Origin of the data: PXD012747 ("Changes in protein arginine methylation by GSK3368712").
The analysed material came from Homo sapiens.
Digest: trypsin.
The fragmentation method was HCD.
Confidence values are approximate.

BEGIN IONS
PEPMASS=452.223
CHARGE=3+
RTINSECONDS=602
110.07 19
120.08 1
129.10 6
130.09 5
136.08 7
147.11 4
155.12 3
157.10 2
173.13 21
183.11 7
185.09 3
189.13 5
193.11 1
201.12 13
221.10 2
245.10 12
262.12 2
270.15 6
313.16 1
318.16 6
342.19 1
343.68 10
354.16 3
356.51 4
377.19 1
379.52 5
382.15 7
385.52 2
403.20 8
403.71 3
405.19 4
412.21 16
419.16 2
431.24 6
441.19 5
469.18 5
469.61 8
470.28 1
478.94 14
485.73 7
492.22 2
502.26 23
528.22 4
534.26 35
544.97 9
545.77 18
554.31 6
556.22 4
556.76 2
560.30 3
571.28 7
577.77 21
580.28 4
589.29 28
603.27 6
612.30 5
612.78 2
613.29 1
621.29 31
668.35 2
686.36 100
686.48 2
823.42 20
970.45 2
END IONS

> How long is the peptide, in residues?
13 residues long.

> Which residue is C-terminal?
Arginine, symbol R.

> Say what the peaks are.
189.13 → y(1) +R[Methyl]
431.24 → y(4) +GGQ
686.36 → y(7) +PSA
343.68 → y(7)++
823.42 → y(8) +H
412.21 → y(8)++
970.45 → y(9) +M[Oxidation]
485.73 → y(9)++
534.26 → y(10)++ +P
356.51 → y(10)+++
577.77 → y(11)++ +S
385.52 → y(11)+++
621.29 → y(12)++ +S
201.12 → b(2) +IS
668.35 → y(7)-H2O
403.20 → y(8)-H2O++
502.26 → y(10)-CH4SO++
545.77 → y(11)-CH4SO++
589.29 → y(12)-CH4SO++
612.78 → y(12)-NH3++
183.11 → b(2)-H2O
270.15 → b(3)-H2O
173.13 → a(2)
157.10 → internal-SP-CO
185.09 → internal-SP
245.10 → internal-PM[Oxidation]
382.15 → internal-PM[Oxidation]H
419.16 → internal-SSPM[Oxidation]
469.18 → internal-SPM[Oxidation]H
110.07 → immonium H

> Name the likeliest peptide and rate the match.
1) ISSPM[Oxidation]HPSAGGQR[Methyl]: 99%